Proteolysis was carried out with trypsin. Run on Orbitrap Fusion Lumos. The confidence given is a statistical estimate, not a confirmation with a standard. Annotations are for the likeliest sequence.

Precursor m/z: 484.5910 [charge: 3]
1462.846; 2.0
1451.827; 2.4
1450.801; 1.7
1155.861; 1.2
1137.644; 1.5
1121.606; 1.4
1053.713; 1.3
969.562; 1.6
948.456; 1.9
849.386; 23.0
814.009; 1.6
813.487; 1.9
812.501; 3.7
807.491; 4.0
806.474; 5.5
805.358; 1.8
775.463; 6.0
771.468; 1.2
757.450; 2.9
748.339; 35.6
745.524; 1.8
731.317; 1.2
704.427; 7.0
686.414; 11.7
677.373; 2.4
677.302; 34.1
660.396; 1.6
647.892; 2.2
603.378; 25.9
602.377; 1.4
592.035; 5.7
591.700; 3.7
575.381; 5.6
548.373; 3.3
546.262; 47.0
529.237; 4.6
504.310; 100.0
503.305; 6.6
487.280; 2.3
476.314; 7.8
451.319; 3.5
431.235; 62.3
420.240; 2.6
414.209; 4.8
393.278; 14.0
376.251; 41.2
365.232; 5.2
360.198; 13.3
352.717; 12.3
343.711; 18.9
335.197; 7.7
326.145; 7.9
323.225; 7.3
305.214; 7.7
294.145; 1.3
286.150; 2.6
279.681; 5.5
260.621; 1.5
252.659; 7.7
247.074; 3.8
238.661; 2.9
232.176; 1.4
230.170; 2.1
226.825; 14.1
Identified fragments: 360.198 -> y3 +GQR | 431.235 -> y4 +A | 546.262 -> y5 +D | 677.302 -> y6 +M | 748.339 -> y7 +A | 849.386 -> y8 +T | 948.456 -> y9 +V | 376.251 -> b1 +(+304.21)-A | 504.310 -> b2 +Q | 603.378 -> b3 +V | 704.427 -> b4 +T | 775.463 -> b5 +A | 286.150 -> y2-NH3 | 414.209 -> y4-NH3 | 529.237 -> y5-NH3 | 731.317 -> y7-NH3 | 487.280 -> b2-NH3 | 686.414 -> b4-H2O | 757.450 -> b5-H2O | 476.314 -> a2 | 575.381 -> a3 | 247.074 -> internal MD | 305.214 -> cleaved tag
Hits: {"(+304.21)-AQVTAMDAGQR": 0.99}
Modifications: a TMTpro tag on the N-terminus
Elemental formula: C53[13C]7H103N17[15N]2O20S
Precursor mass error: -0.8 ppm
Measured neutral mass: 1450.751 Da